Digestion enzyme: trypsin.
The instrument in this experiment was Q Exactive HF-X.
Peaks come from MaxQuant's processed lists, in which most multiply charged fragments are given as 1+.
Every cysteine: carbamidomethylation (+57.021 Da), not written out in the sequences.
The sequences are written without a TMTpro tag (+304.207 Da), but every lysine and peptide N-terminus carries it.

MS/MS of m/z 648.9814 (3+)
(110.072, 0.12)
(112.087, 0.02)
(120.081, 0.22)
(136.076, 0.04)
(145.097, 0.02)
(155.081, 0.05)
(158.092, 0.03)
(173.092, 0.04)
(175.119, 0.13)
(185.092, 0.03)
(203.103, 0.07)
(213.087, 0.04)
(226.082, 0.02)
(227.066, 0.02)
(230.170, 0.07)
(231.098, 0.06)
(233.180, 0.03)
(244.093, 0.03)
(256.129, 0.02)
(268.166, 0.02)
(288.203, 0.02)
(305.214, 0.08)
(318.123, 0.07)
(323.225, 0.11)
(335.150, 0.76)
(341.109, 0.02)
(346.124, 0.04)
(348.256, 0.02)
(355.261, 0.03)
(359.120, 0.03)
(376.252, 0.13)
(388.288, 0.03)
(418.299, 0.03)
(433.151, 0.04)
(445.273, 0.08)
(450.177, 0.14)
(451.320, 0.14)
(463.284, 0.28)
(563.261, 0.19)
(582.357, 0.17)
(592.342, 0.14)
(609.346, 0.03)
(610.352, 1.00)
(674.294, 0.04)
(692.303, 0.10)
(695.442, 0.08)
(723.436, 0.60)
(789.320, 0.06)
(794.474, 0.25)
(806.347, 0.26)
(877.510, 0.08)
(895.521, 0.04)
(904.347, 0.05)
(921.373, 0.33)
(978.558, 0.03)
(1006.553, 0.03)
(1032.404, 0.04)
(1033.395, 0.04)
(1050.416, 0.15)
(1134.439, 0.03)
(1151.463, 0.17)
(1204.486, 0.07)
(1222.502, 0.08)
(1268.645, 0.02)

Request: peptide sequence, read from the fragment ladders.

For precursor m/z 648.9814 and charge 3+: neutral mass 1943.922 Da.

From a start of water plus a proton (19.018), the y ions read from the C-terminal end:
y1 175.119: +156.101 = R
y2 335.150: +160.031 = C(+57.02)
y3 450.177: +115.027 = D
y4 563.261: +113.084 = L/I
y5 692.303: +129.042 = E
y6 806.347: +114.044 = N
y7 921.373: +115.026 = D
y8 1050.416: +129.043 = E
y9 1151.463: +101.047 = T
y10 1222.502: +71.039 = A
Delta mass, final y ion to intact peptide (MH+): 722.43 = a stretch that the mass alone does not identify

The b ions, taken from the N-terminus, build up from a proton (1.007):
b1 376.252: +375.245 = A with the terminal +304.21
b2 463.284: +87.032 = S
b3 610.352: +147.068 = F
b4 723.436: +113.084 = L/I
b5 794.474: +71.038 = A
b6 895.521: +101.047 = T

The spectrum matches ASFLATEDNELDCR, whose calculated mass is 1943.922 Da. Caveat: nothing in these steps tells L from I.

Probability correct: 99%
Fragment ions: 112.09 R-NH3 immonium, 120.08 F immonium, 145.10 AT-CO internal, 155.08 AT-H2O internal, 158.09 y1-NH3, 173.09 AT internal, 175.12 y1, 203.10 TE-CO internal, 213.09 TE-H2O internal, 226.08 NE-H2O internal, 231.10 TE internal, 244.09 NE internal, 305.21 intact tag, 318.12 y2-NH3, 335.15 y2, 341.11 EDN-H2O internal, 346.12 TED internal, 348.26 a1, 359.12 EDN internal, 376.25 b1, 433.15 y3-NH3, 445.27 b2-H2O, 450.18 y3, 463.28 b2, 563.26 y4, 582.36 a3, 592.34 b3-H2O, 610.35 b3, 674.29 y5-H2O, 692.30 y5, 695.44 a4, 723.44 b4, 789.32 y6-NH3, 794.47 b5, 806.35 y6, 877.51 b6-H2O, 895.52 b6, 904.35 y7-NH3, 921.37 y7, 1006.55 b7-H2O, 1032.40 y8-H2O, 1033.40 y8-NH3, 1050.42 y8, 1134.44 y9-NH3, 1151.46 y9, 1204.49 y10-H2O, 1222.50 y10